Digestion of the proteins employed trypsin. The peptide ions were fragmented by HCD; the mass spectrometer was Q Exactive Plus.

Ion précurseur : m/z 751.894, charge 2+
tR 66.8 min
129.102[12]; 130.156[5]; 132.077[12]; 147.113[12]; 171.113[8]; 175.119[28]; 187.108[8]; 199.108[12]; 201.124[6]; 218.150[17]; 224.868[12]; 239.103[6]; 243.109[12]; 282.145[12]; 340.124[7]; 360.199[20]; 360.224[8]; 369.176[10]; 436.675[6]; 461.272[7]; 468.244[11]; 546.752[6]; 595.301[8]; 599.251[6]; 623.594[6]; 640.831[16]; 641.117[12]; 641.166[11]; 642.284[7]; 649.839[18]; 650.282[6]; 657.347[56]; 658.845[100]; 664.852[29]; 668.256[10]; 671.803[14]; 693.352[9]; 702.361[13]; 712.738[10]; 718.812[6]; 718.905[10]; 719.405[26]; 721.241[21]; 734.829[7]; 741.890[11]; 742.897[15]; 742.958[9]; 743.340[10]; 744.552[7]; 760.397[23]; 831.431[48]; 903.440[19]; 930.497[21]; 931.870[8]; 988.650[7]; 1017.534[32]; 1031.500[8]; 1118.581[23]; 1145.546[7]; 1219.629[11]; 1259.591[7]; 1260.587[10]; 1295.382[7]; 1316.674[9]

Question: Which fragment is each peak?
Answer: [(129.102, "y1-H2O"), (147.113, "y1"), (171.113, "int VA"), (187.108, "b2"), (199.108, "int PT"), (201.124, "y2-NH3"), (218.150, "y2"), (360.224, "y4"), (461.272, "y5"), (468.244, "b5-H2O"), (649.839, "y14-H2O++"), (658.845, "y14++"), (693.352, "y15-H2O++"), (702.361, "y15++"), (760.397, "y8"), (831.431, "y9"), (930.497, "y10"), (1017.534, "y11"), (1118.581, "y12"), (1219.629, "y13"), (1316.674, "y14")]

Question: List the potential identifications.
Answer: VSPTTSVANNATAAAK [0.99]

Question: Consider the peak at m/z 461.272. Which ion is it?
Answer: Peak m/z 461.272 -> y5: the last 5 residues (TAAAK), charge 1+.

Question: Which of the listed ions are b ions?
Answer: b2.